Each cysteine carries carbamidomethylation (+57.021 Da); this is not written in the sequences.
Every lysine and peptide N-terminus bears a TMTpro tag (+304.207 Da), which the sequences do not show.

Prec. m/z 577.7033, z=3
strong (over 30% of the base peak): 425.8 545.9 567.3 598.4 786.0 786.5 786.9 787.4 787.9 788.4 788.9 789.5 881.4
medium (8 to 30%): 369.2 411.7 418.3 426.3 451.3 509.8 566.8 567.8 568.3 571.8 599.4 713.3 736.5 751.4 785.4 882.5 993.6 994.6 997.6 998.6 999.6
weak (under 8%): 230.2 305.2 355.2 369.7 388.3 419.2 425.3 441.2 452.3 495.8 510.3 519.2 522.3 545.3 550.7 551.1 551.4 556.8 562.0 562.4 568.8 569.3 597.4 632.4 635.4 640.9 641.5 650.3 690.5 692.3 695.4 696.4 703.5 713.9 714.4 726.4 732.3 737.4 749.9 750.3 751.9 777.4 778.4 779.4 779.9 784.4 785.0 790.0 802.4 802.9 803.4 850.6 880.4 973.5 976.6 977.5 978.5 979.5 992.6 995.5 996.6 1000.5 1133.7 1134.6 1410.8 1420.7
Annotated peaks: 451.3 y1, 598.4 y2, 713.3 y3, 784.4 y4, 881.4 y5, 441.2 y5^2+, 994.6 y6, 369.2 b1^2+, 850.6 b2, 425.8 b2^2+, 509.8 b4^2+, 1133.7 b5, 567.3 b5^2+, 640.9 b6^2+, 695.4 y3-18, 696.4 y3-17, 571.8 prec-18^3+, 452.3 y1 isotope, 599.4 y2 isotope, 882.5 y5 isotope, 995.5 y6 isotope, 1134.6 b5 isotope
First choice: KLPADFK
Estimated probability: 0.99
PTMs: only the fixed ones
Bond coverage: 6 of 6
Species: Homo sapiens

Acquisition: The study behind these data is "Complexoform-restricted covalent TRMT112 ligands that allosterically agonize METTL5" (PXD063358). Species: Homo sapiens. Chemical proteomic (activity-based protein profiling) study of bicyclopyrrolidine acrylamide stereoprobes to find proteins they engage stereoselectively in human cancer cells, leading to a TRMT112 ligand that acts only in the METTL5 complex. These runs are fractions of one TMT multiplex from protein-directed ABPP in Ramos cells pretreated with non-alkyne competitors or DMSO and then with stereomatched alkyne probes. The sample: strain: Ramos; material: cells; extract: streptavidin enrichment of probe-labelled proteins (protein-directed ABPP); method: TMT multiplex, MS3, Orbitrap; multiplexed conditions: DMSO or competitors FWG-1A, FWG-1B, FWG-2A, FWG-2B (50 µM, 3 h) followed by alkyne probes FWG-3A, FWG-3B, FWG-4A, FWG-4B (10 µM, 1 h); fraction: 10. The protein sample was treated with trypsin for digestion. MS2 fragmentation method: CID. The fragment scans are low resolution (about ±0.5 m/z).